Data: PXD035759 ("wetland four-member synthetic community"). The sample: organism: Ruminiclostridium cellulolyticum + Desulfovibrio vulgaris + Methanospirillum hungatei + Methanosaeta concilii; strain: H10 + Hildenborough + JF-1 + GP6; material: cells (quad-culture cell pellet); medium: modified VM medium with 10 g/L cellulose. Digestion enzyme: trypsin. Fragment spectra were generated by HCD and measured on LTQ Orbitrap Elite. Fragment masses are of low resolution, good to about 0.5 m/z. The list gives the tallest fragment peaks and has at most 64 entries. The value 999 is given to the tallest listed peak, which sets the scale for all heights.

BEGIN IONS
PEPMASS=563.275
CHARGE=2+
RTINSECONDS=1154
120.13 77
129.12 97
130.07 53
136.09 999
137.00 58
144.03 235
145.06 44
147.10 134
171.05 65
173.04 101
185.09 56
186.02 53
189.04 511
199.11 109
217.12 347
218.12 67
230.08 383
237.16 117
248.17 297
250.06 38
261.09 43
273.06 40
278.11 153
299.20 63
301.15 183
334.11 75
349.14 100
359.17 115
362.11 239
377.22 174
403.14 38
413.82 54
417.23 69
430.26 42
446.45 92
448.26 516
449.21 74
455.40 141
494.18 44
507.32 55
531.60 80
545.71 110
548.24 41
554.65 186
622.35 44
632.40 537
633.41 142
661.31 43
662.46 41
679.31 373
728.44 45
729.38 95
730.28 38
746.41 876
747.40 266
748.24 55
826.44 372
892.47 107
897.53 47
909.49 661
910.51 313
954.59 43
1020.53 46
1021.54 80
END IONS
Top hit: DTYNALAETK - almost certain
Mods: none
Elemental formula: C48H76N12O19
Cleavages seen: 7 of 9
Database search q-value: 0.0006
Observed mass: 1124.535 Da
Explained peaks: 129.12 (y1-18) | 136.09 (immonium Y) | 147.10 (y1) | 189.04 (a2) | 199.11 (b2-18) | 217.12 (b2) | 248.17 (y2) | 359.17 (y3-18) | 362.11 (b3-18) | 377.22 (y3) | 430.26 (y4-18) | 446.45 (y8-18^2) | 448.26 (y4) | 449.21 (y4+i) | 455.40 (y8^2) | 494.18 (b4) | 548.24 (b5-17) | 632.40 (y6) | 633.41 (y6+i) | 661.31 (b6-17) | 728.44 (y7-18) | 729.38 (y7-17) | 730.28 (y7-17+i) | 746.41 (y7) | 747.40 (y7+i) | 892.47 (y8-17) | 909.49 (y8) | 910.51 (y8+i)